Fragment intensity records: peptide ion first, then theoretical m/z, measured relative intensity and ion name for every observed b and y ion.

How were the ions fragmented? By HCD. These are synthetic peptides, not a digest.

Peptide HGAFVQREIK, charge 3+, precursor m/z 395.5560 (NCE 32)
{147.11, 999} (y1)
{195.09, 599} (b2)
{260.20, 300} (y2)
{266.12, 460} (b3)
{386.74, 40} (y6(2+))
{389.24, 90} (y3)
{398.71, 470} (b7(2+))
{413.19, 719} (b4)
{460.27, 90} (y7(2+))
{463.24, 829} (b8(2+))
{495.79, 50} (y8(2+))
{512.26, 130} (b5)
{519.78, 100} (b9(2+))
{524.30, 160} (y9(2+))
{545.34, 100} (y4)
{640.32, 50} (b6)
{673.40, 290} (y5)
{772.47, 200} (y6)
{919.54, 130} (y7)
{925.46, 30} (b8)

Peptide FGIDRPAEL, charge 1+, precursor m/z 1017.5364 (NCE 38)
{205.10, 350} (b2)
{261.14, 70} (y2)
{318.18, 170} (b3)
{332.18, 70} (y3)
{429.23, 539} (y4)
{433.21, 380} (b4)
{585.34, 919} (y5)
{589.31, 999} (b5)
{700.36, 80} (y6)
{757.40, 100} (b7)
{870.47, 100} (y8)
{886.44, 250} (b8)

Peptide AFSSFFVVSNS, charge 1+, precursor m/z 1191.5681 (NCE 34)
{219.11, 999} (b2)
{220.09, 311} (y2)
{306.14, 704} (b3)
{307.12, 279} (y3)
{393.18, 540} (b4)
{540.25, 934} (b5)
{687.31, 606} (b6)
{786.38, 295} (b7)

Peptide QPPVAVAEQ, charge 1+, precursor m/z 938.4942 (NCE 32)
{147.08, 785} (y1)
{276.12, 285} (y2)
{347.16, 357} (y3)
{446.22, 357} (y4)
{493.28, 357} (b5)
{517.26, 214} (y5)
{592.35, 285} (b6)
{663.38, 214} (b7)
{713.38, 999} (y7)
{792.43, 285} (b8)
{810.44, 714} (y8)